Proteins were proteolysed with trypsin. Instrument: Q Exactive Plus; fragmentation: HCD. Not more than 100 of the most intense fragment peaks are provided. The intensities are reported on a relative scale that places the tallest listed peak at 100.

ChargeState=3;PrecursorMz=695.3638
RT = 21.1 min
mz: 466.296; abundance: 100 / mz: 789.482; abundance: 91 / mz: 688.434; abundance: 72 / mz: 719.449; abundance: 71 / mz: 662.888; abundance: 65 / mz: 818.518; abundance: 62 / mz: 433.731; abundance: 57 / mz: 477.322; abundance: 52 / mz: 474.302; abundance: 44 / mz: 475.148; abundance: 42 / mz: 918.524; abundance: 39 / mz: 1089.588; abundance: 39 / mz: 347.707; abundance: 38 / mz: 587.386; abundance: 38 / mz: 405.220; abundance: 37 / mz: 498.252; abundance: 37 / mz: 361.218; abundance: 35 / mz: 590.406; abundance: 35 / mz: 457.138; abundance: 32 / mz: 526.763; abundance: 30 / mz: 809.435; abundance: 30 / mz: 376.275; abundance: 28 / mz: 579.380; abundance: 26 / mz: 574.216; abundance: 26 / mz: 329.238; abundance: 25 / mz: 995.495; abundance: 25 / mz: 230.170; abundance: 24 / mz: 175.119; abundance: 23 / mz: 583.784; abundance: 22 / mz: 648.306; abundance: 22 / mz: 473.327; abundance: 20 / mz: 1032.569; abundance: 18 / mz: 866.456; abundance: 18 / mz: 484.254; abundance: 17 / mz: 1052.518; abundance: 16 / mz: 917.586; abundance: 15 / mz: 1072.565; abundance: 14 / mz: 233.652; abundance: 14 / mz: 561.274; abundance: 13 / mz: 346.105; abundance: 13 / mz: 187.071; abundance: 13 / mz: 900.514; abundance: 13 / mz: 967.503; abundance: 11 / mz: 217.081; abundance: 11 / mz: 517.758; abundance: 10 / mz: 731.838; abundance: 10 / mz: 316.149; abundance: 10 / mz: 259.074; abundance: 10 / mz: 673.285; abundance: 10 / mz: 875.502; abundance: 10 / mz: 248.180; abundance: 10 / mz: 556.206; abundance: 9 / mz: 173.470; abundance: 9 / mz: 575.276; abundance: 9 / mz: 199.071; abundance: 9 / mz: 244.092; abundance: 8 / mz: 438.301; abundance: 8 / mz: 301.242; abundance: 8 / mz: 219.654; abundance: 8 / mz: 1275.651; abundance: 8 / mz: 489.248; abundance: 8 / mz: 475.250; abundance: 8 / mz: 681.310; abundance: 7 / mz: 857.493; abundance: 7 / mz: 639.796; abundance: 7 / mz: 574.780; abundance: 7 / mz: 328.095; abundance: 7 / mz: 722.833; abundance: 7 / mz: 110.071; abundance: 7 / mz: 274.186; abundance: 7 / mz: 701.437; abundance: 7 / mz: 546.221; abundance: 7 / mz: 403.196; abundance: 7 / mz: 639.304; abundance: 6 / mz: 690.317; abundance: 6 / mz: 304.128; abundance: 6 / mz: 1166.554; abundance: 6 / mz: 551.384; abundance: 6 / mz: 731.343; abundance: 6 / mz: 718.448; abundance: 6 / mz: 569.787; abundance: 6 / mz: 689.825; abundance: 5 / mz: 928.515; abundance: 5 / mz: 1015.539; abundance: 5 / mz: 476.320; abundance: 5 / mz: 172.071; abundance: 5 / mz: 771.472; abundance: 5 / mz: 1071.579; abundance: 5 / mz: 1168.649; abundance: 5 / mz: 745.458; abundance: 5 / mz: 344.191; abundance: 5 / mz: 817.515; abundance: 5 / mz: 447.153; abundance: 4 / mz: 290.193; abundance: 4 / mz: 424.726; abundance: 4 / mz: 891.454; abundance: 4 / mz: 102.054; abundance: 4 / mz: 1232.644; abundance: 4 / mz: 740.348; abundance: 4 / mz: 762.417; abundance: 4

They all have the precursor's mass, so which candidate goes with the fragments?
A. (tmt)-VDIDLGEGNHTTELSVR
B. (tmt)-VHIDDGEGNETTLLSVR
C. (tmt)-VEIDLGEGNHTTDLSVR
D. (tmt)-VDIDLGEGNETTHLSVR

Answer: B, (tmt)-VHIDDGEGNETTLLSVR. Matched ions (b and y): 5 for A, 28 for B, 5 for C and 5 for D.

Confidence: 0.99
Fragment ions: 102.054 [imm. E], 110.071 [imm. H], 172.071 [int. GN], 175.119 [y(1)], 187.071 [int. GE], 230.170 [tag ion], 233.652 [b(2)^2+], 244.092 [int. NE], 274.186 [y(2)], 290.193 [b(3)^2+], 301.242 [a(1)], 329.238 [b(1)], 344.191 [y(3)-NH3], 347.707 [b(4)^2+], 361.218 [y(3)], 405.220 [b(5)^2+], 424.726 [b(6)-H2O^2+], 433.731 [b(6)^2+], 438.301 [a(2)], 466.296 [b(2)], 474.302 [y(4)], 489.248 [b(7)-H2O^2+], 498.252 [b(7)^2+], 517.758 [b(8)-H2O^2+], 526.763 [b(8)^2+], 551.384 [a(3)], 574.780 [b(9)-H2O^2+], 575.276 [b(9)-NH3^2+], 579.380 [b(3)], 583.784 [b(9)^2+], 587.386 [y(5)], 639.304 [b(10)-H2O^2+], 639.796 [b(10)-NH3^2+], 648.306 [b(10)^2+], 688.434 [y(6)], 689.825 [b(11)-H2O^2+], 690.317 [b(11)-NH3^2+], 740.348 [b(12)-H2O^2+], 771.472 [y(7)-H2O], 789.482 [y(7)], 809.435 [b(5)], 866.456 [b(6)], 900.514 [y(8)-H2O], 918.524 [y(8)], 967.503 [a(7)], 995.495 [b(7)], 1015.539 [y(9)-NH3], 1032.569 [y(9)], 1052.518 [b(8)], 1071.579 [y(10)-H2O], 1072.565 [y(10)-NH3], 1089.588 [y(10)], 1166.554 [b(9)], 1275.651 [y(12)]